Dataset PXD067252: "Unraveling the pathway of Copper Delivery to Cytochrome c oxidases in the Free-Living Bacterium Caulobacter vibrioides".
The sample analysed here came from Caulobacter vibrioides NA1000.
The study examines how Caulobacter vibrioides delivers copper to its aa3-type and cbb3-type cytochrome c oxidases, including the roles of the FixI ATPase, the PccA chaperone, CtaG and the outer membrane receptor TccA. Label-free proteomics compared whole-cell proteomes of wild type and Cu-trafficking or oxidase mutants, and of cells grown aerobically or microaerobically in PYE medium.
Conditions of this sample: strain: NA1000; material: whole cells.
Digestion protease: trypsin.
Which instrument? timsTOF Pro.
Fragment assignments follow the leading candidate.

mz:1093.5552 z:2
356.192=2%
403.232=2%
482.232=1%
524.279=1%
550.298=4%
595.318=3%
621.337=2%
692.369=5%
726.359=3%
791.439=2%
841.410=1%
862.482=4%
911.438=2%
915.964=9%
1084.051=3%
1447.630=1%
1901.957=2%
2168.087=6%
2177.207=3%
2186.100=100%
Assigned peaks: 356.192 [b5], 403.232 [y3], 524.279 [b7], 550.298 [y4], 595.318 [b8], 621.337 [y5], 692.369 [y6], 726.359 [b9], 791.439 [y7], 862.482 [y8], 911.438 [b11], 915.964 [y18^2], 1901.957 [y19], 2186.100 [prec]
Peptide call: LGGGAPAAMNAANEVAVAAFLDR [99%]
Precursor mass error: +0.4 ppm
Matched intensity: 90%
Cleavages seen: 12 of 22
Protein: 1-deoxy-D-xylulose 5-phosphate reductoisomerase (dxr, B8GWR7)
Protein positions: 320-342
Species: Caulobacter vibrioides
Measured neutral mass: 2185.096 Da
Order taken from the database: L1-G4, P6-A7, N10-A11, A12-V15, L21-R23